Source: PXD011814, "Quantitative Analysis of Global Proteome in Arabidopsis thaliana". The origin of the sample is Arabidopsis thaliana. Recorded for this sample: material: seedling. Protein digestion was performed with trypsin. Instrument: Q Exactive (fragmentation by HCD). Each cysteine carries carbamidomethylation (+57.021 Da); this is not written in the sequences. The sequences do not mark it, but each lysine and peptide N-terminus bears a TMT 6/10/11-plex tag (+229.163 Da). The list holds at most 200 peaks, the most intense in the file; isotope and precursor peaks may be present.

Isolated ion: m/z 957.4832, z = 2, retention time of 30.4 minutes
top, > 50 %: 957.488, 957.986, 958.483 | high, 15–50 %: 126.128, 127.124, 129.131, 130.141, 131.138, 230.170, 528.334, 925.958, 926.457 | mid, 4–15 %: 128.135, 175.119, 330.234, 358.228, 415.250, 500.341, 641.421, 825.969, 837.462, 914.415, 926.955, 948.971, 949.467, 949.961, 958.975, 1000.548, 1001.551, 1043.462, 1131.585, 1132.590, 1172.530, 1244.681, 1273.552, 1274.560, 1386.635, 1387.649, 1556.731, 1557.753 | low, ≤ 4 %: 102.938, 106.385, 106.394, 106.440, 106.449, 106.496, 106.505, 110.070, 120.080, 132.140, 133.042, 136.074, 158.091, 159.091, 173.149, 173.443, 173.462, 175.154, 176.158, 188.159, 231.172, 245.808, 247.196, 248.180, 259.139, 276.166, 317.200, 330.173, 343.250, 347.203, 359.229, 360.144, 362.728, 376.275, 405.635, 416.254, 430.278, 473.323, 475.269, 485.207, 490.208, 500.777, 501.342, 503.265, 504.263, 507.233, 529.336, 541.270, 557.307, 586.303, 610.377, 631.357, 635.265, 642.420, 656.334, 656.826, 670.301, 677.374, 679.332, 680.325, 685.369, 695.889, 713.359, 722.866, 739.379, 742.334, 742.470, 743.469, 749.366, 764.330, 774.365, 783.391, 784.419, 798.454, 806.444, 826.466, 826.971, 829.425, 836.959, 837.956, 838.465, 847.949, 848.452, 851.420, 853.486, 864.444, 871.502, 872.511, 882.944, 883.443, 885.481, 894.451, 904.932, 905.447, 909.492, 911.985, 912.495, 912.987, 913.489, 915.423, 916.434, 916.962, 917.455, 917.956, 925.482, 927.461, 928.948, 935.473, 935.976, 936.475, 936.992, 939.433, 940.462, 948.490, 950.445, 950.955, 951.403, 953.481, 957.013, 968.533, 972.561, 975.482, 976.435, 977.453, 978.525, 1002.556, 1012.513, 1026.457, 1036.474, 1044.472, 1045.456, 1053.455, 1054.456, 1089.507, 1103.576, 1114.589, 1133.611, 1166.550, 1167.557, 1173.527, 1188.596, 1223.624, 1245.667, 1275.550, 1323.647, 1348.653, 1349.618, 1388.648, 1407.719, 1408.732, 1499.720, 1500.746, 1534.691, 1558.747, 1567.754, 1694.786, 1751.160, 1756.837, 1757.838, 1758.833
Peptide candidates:
#1 QGIITEEMLYCATR (very strong, 99%)
Modifications: only the fixed ones | Formula: C79[13C]4H137N20[15N]O26S2 | Mass error: -3.7 ppm | Share of listed intensity explained: 67%
Fragment matches:
175.119 → y1
276.166 → y2
347.203 → y3
507.233 → y4
670.301 → y5
783.391 → y6
914.415 → y7
1043.462 → y8
1273.552 → y10
1386.635 → y11
1499.720 → y12
1556.731 → y13
358.228 → b1
415.250 → b2
528.334 → b3
641.421 → b4
742.470 → b5
871.502 → b6
1000.548 → b7
1131.585 → b8
1244.681 → b9
1407.719 → b10
1567.754 → b11
158.091 → y1-NH3
259.139 → y2-NH3
330.173 → y3-NH3
490.208 → y4-NH3
853.486 → b6-H2O
330.234 → a1
500.341 → a3
972.561 → a7
948.490 → precursor-H2O²⁺
948.971 → precursor-NH3²⁺
957.488 → precursor²⁺
133.042 → immonium C(cam)
136.074 → immonium Y
230.170 → cleaved tag
126.128 → reporter ion
127.124 → reporter ion
128.135 → reporter ion
129.131 → reporter ion
130.141 → reporter ion
131.138 → reporter ion
132.140 → reporter ion 13C
231.172 → cleaved tag 13C
359.229 → b1 13C
416.254 → b2 13C
501.342 → a3 13C
529.336 → b3 13C
642.420 → b4 13C
743.469 → b5 13C
872.511 → b6 13C
915.423 → y7 13C
916.434 → y7 13C2
949.467 → precursor-NH3²⁺ 13C
949.961 → precursor-NH3²⁺ 13C2
957.986 → precursor²⁺ 13C
958.483 → precursor²⁺ 13C2
1001.551 → b7 13C
1002.556 → b7 13C2
1044.472 → y8 13C
1132.590 → b8 13C
1274.560 → y10 13C
1387.649 → y11 13C
1388.648 → y11 13C2
1408.732 → b10 13C